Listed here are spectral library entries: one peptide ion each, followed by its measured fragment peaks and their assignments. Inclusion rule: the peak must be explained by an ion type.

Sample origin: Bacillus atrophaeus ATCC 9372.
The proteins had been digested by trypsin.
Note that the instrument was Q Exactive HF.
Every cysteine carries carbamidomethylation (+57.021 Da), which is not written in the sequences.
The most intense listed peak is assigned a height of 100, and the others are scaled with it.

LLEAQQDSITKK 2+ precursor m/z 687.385
129.102	35	y1-H2O
130.087	11	y1-NH3
147.111	15	y1
199.180	100	a2
227.175	70	b2
356.216	30	b3
509.778	16	y9 2+
565.297	23	y10-H2O 2+
574.299	30	y10 2+
576.369	17	y5
630.842	16	y11 2+
691.401	17	y6
819.455	21	y7
930.489	12	y8-NH3
947.507	23	y8
1130.565	17	y10-NH3
1147.590	71	y10
Confidence in the match: 99%

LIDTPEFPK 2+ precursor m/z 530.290
84.045	4	E-H2O immonium
84.081	9	K-NH3 immonium
86.097	100	L/I immonium
120.081	5	F immonium
129.102	12	y1-H2O
130.086	3	y1-NH3
147.113	5	y1
199.180	79	a2
217.081	4	internal DT
226.155	3	y2-H2O
227.103	7	internal PE
227.175	14	b2
229.117	3	internal ID
244.165	23	y2
342.203	3	b3
374.169	8	internal PEF
391.232	10	y3
443.178	5	internal DTPE
617.326	20	y5
718.378	11	y6
815.387	6	y7-H2O
833.401	39	y7
946.487	5	y8
Confidence in the match: 99%

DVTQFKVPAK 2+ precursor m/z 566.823
84.045	15	Q-NH3 immonium
84.081	69	K-NH3 immonium
101.071	13	Q immonium
129.102	95	y1-H2O
130.086	38	y1-NH3
147.113	70	y1
169.097	14	internal PA
187.108	100	a2
215.102	53	b2
218.151	13	y2
230.114	26	internal TQ
315.202	76	y3
414.271	16	y4
459.774	32	y8 2+
689.437	49	y6
817.495	14	y7
818.445	19	b7
918.536	25	y8
Confidence in the match: 99%